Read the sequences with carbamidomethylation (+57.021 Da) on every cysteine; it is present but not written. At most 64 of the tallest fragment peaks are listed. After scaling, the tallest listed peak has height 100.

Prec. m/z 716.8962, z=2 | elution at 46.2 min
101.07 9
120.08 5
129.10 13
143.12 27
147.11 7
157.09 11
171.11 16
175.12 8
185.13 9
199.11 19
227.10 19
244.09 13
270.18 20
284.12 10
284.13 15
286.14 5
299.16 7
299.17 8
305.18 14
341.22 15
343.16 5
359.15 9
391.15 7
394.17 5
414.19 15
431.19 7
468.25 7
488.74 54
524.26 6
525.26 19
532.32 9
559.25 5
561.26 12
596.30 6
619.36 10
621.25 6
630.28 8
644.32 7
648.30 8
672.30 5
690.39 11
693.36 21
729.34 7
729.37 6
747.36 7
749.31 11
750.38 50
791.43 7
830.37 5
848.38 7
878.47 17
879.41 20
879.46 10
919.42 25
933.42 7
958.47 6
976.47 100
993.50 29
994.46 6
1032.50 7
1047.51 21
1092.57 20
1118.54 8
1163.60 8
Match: GVLAVDSTASPFLR
Match confidence: 0.99
PTMs: none
Stretches of unproven order: G1-V2, P11-L13
Fragment annotation: 976.47 [y9-NH3]; 488.74 [y9-NH3 2+]; 993.50 [y9]; 270.18 [b3]; 1092.57 [y10]; 878.47 [y8]; 341.22 [b4]; 129.10 [a2]; 157.09 [b2]; 690.39 [y6]; 879.46 [y8 13C]; 619.36 [y5]; 532.32 [y4]; 1163.60 [y11]; 175.12 [y1]; 791.43 [y7]; 286.14 [internal AVD]; 120.08 [immonium F]

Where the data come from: The sample is from Vitis vinifera. Experimental condition: material: leaf apoplastic fluid; extract: apoplastic proteins, methanol/ammonium acetate precipitated, in-gel trypsin digest. Proteins were proteolysed with trypsin. Note that the instrument was TripleTOF 6600.